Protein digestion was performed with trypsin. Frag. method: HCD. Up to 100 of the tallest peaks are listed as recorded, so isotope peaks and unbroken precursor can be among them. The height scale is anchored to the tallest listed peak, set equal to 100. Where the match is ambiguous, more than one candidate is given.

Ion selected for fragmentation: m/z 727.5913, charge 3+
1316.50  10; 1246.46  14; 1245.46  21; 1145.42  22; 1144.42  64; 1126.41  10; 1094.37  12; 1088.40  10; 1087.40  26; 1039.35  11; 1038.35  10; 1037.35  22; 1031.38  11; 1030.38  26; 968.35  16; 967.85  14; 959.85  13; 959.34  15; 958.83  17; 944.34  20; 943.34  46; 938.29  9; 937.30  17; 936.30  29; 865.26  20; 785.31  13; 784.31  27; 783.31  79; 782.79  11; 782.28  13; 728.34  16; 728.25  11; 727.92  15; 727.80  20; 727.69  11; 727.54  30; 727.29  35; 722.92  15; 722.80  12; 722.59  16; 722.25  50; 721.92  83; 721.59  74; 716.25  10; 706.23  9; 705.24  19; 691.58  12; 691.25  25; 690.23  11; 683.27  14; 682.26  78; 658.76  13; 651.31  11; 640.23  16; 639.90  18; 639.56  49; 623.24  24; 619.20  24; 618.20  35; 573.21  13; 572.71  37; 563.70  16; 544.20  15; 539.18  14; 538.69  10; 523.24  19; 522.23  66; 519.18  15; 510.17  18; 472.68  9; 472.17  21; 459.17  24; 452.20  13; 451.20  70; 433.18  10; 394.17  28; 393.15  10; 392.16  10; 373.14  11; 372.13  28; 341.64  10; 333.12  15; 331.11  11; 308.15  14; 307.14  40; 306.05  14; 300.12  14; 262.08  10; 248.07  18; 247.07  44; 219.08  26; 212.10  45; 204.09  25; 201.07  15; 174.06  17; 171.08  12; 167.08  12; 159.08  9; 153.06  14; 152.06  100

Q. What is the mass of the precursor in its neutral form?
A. Taking the proton mass 1.00728 off the m/z and then multiplying by 3 gives 2179.752 Da.

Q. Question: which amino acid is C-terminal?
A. Lysine (K)

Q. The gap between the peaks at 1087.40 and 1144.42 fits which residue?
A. For a gap of 57.02, the match is glycine (G), with residue mass 57.02.

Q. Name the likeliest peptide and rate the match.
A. MDPNC(cam)SC(cam)ATGGSC(cam)TC(cam)AGSC(cam)K
Confidence in the match: 99%

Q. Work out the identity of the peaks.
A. {"307.14": "y(2)", "394.17": "y(3)", "451.20": "y(4)", "522.23": "y(5)", "682.26": "y(6)", "341.64": "y(6)++", "783.31": "y(7)", "392.16": "y(7)++", "943.34": "y(8)", "472.17": "y(8)++", "1030.38": "y(9)", "1087.40": "y(10)", "544.20": "y(10)++", "1144.42": "y(11)", "572.71": "y(11)++", "1245.46": "y(12)", "623.24": "y(12)++", "1316.50": "y(13)", "658.76": "y(13)++", "782.28": "y(15)++", "967.85": "y(18)++", "247.07": "b(2)", "618.20": "b(5)", "705.24": "b(6)", "865.26": "b(7)", "936.30": "b(8)", "1037.35": "b(9)", "1094.37": "b(10)", "433.18": "y(4)-H2O", "333.12": "y(6)-NH3++", "1126.41": "y(11)-H2O", "563.70": "y(11)-H2O++", "958.83": "y(18)-H2O++", "219.08": "a(2)", "721.59": "p-H2O+++", "159.08": "internal TG", "212.10": "internal PN", "248.07": "internal C(cam)S", "262.08": "internal C(cam)T", "372.13": "internal PNC(cam)", "459.17": "internal PNC(cam)S", "690.23": "internal PNC(cam)SC(cam)A", "308.15": "y(2) iso1", "373.14": "internal PNC(cam) iso1", "452.20": "y(4) iso1", "472.68": "y(8)++ iso1", "523.24": "y(5) iso1", "573.21": "y(11)++ iso1", "619.20": "b(5) iso1", "683.27": "y(6) iso1", "721.92": "p-H2O+++ iso1", "722.25": "p-H2O+++ iso2", "722.59": "p-H2O+++ iso3", "782.79": "y(15)++ iso1", "784.31": "y(7) iso1", "785.31": "y(7) iso2", "937.30": "b(8) iso1", "944.34": "y(8) iso1", "959.34": "y(18)-H2O++ iso1", "959.85": "y(18)-H2O++ iso2", "968.35": "y(18)++ iso1", "1031.38": "y(9) iso1", "1038.35": "b(9) iso1", "1039.35": "b(9) iso2", "1088.40": "y(10) iso1", "1145.42": "y(11) iso1", "1246.46": "y(12) iso1"}

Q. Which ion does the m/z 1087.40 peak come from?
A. That peak, m/z 1087.40, is y(10): the last 10 residues (GSCTCAGSCK), charge 1+.

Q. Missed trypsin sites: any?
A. None present.